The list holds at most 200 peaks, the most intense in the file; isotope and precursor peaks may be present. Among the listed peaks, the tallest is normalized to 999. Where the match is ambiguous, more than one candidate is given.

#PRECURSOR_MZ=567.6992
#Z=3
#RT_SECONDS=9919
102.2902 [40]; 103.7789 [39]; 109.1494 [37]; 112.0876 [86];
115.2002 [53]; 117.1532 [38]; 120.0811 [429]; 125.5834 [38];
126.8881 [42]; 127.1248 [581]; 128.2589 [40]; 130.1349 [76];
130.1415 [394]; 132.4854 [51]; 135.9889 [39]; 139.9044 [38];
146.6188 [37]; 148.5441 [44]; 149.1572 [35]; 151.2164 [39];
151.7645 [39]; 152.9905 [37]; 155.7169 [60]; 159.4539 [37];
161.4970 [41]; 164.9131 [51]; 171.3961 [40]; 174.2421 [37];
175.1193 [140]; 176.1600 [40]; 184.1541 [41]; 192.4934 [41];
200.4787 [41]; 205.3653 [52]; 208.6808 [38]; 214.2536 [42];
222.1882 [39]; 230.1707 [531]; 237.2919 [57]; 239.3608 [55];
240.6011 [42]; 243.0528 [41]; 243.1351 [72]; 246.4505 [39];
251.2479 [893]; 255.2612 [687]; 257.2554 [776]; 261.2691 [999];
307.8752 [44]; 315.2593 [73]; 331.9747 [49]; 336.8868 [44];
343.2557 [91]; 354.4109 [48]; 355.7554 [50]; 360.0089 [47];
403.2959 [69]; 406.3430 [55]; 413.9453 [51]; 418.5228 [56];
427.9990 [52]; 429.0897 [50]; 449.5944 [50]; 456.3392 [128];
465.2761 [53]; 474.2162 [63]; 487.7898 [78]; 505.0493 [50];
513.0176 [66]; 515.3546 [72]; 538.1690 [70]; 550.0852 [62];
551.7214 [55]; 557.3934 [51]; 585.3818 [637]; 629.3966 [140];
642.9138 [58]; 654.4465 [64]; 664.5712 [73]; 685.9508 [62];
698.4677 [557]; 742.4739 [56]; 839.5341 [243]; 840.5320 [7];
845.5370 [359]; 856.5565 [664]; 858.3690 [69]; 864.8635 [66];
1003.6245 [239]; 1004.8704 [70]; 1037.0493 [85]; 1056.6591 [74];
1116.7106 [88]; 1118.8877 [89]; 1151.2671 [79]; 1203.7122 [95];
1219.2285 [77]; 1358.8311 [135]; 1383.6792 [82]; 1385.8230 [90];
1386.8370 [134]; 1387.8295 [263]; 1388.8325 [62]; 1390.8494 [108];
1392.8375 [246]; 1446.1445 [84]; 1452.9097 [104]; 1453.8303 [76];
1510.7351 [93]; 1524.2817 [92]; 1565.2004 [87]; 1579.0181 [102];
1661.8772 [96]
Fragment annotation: [(175.1193, "y1 +R"), (856.5565, "y5"), (1003.6245, "y6 +F"), (1116.7106, "y7 +L"), (1358.8311, "y9 +LE"), (343.2557, "b1 +[TMT6plex]-L"), (456.3392, "b2 +L"), (585.3818, "b3 +E"), (698.4677, "b4 +L"), (845.5370, "b5 +F"), (515.3546, "y2-NH3"), (629.3966, "y3-NH3"), (742.4739, "y4-NH3"), (839.5341, "y5-NH3"), (315.2593, "a1"), (557.3934, "a3"), (112.0876, "imm. R-NH3"), (120.0811, "imm. F"), (230.1707, "tag ion"), (127.1248, "tag reporter"), (130.1349, "tag reporter"), (130.1415, "tag reporter"), (840.5320, "y5-NH3 iso1")]
First choice: [TMT6plex]-LLELFPLNK[TMT6plex]R, probability 99%
Calculated monoisotopic mass: 1700.0755 Da
Matched intensity: 40%
Source protein: W2 domain-containing protein (MGAL_10B054127, A0A8B6D9H8)
Species: Mytilus galloprovincialis
Order not shown by the fragments: P6-K9

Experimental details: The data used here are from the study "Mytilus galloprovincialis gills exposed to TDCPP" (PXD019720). The analysed material came from Mytilus galloprovincialis. Sample conditions: run type: fraction series; material: gills; mixed conditions: control, solvent control (acetone) and TDCPP 10 µg/L at 7 and 28 days; extract: high pH reversed-phase peptide fraction; fraction: fraction 8. Proteins were cut into peptides with trypsin. The spectra were recorded on LTQ Orbitrap Elite.